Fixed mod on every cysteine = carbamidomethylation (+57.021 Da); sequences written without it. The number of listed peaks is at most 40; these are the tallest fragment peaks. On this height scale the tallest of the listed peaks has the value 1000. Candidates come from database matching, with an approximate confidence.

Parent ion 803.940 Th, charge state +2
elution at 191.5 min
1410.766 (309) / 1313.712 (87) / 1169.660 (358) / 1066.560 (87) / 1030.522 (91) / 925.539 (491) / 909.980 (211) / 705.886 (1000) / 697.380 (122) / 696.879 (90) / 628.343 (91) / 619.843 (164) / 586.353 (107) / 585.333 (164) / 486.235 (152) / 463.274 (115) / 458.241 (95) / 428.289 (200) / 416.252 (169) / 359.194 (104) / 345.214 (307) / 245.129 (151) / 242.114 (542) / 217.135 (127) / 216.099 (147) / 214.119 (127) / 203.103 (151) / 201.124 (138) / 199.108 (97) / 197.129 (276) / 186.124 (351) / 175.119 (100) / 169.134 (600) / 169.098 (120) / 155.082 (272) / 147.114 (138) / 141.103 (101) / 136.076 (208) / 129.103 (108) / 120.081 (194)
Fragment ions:
* 147.11 = y1
* 345.21 = y3
* 416.25 = y4
* 586.35 = y6
* 925.54 = y9
* 463.27 = y9^2+
* 1169.66 = y11
* 585.33 = y11^2+
* 1313.71 = y13
* 1410.77 = y14
* 705.89 = y14^2+
* 197.13 = b2
* 129.10 = y1-18
* 619.84 = y12-18^2+
* 696.88 = y14-18^2+
* 169.13 = a2
* 141.10 = int(AP-28)
* 155.08 = int(PG)
* 169.10 = int(AP)
* 199.11 = int(PT)
* 217.14 = int(PF-28)
* 242.11 = int(PGS)
* 245.13 = int(PF)
* 486.24 = int(PGSPF)
* 120.08 = Imm-F
* 697.38 = y14-18^2+ isotope
Putative peptide: PVPGSPFPLEAVAPTK
Assignment confidence: very likely, 90%
Mods: none
Calculated monoisotopic mass: 1605.8766 Da
Bonds covered: 8 of 15
Protein match: Filamin-A (FLNA, P21333)
Residues: 1051-1066
Organism: Homo sapiens

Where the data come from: Organism(s): Homo sapiens. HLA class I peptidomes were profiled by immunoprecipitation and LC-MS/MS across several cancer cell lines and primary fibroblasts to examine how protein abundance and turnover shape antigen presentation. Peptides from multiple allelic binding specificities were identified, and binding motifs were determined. The sample: material: cells; extract: HLA class I bound peptides (immunoprecipitation); fraction: SCX fraction 1. Fragmentation type: HCD.